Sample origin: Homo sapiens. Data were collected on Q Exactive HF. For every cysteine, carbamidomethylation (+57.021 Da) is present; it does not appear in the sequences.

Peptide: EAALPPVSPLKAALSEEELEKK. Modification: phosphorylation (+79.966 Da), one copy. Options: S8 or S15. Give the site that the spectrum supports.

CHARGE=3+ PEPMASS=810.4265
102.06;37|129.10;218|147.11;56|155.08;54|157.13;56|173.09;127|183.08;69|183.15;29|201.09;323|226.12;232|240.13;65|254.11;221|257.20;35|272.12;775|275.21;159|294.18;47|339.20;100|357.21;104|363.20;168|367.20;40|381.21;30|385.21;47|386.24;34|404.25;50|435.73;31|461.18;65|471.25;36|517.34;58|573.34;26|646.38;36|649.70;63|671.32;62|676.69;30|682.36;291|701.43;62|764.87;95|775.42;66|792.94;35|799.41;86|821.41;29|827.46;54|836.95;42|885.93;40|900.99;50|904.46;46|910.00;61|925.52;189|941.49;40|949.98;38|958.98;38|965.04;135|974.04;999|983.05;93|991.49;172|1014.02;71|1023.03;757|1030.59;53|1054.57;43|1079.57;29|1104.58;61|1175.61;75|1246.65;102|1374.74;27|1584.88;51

Evidence: y8 at 991.49, y10 at 1175.61 and y11 at 1246.65. Fits S8. Does not fit S15. The location is S8: EAALPPVS[Phospho]PLKAALSEEELEKK.

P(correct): 99%
Peak labels: y1 = 147.11 | y2 = 275.21 | y3 = 404.25 | y4 = 517.34 | y5 = 646.38 | y6 = 775.42 | y7 = 904.46 | y8 = 991.49 | y9 = 1104.58 | y10 = 1175.61 | y11 = 1246.65 | y12 = 1374.74 | y14 = 1584.88 | y14 2+ = 792.94 | y18 2+ = 1023.03 | y19 2+ = 1079.57 | b2 = 201.09 | b3 = 272.12 | b4 = 385.21 | y1-H2O = 129.10 | y2-H2O = 257.20 | y3-H2O = 386.24 | y15-H3PO4 2+ = 827.46 | y17-H3PO4 2+ = 925.52 | y18-H3PO4 2+ = 974.04 | y18-H2O 2+ = 1014.02 | y19-H3PO4 2+ = 1030.59 | b2-H2O = 183.08 | b3-H2O = 254.11 | b4-H2O = 367.20 | a1 = 102.06 | a2 = 173.09 | a4 = 357.21 | internal PPV = 294.18 | internal PPVS[Phospho] = 461.18 | internal PPVS[Phospho]PL = 671.32